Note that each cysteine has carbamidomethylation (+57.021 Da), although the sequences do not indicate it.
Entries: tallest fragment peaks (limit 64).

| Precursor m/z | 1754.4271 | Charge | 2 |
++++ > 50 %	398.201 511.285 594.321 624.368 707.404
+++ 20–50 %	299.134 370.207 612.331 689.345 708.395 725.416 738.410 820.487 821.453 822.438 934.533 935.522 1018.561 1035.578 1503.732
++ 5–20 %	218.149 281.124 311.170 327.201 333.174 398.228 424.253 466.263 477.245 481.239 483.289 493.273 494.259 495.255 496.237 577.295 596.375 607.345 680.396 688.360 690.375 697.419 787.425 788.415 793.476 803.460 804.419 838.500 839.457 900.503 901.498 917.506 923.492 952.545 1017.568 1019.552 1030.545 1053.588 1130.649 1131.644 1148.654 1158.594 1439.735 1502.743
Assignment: TLPSNVLINTIPLISSLNNPTM(ox)QEIVNELN(deam)AK
Estimated probability: 0.80
Close rivals: TLPSNVLINTIPLISSLNNPTM(ox)QEIVN(deam)ELNAK, probability 0.05
Species: Flavobacterium johnsoniae
Peak assignments for the first candidate: {"218.149": "y(2)", "333.174": "y(3)", "689.345": "y(6)", "788.415": "y(7)", "901.498": "y(8)", "1030.545": "y(9)", "1158.594": "y(10)", "1503.732": "y(13)", "612.331": "b(6)", "725.416": "b(7)", "838.500": "b(8)", "952.545": "b(9)", "1053.588": "b(10)", "1439.735": "y(13)-CH4SO", "495.255": "b(5)-H2O", "496.237": "b(5)-NH3", "594.321": "b(6)-H2O", "707.404": "b(7)-H2O", "708.395": "b(7)-NH3", "820.487": "b(8)-H2O", "934.533": "b(9)-H2O", "935.522": "b(9)-NH3", "1035.578": "b(10)-H2O", "1148.654": "b(11)-H2O", "697.419": "a(7)", "281.124": "int. PSN-H2O", "299.134": "int. PSN", "327.201": "int. NVL", "398.201": "int. PSNV", "511.285": "int. PSNVL", "624.368": "int. PSNVLI"}

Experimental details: Species of origin: Flavobacterium johnsoniae UW101. Sample details: strain: UW101; material: soluble fraction; extract: SDS-PAGE gel bands, trypsin digest. Enzymatic digestion was performed using trypsin. Mass spectrometer used: Orbitrap Fusion Lumos.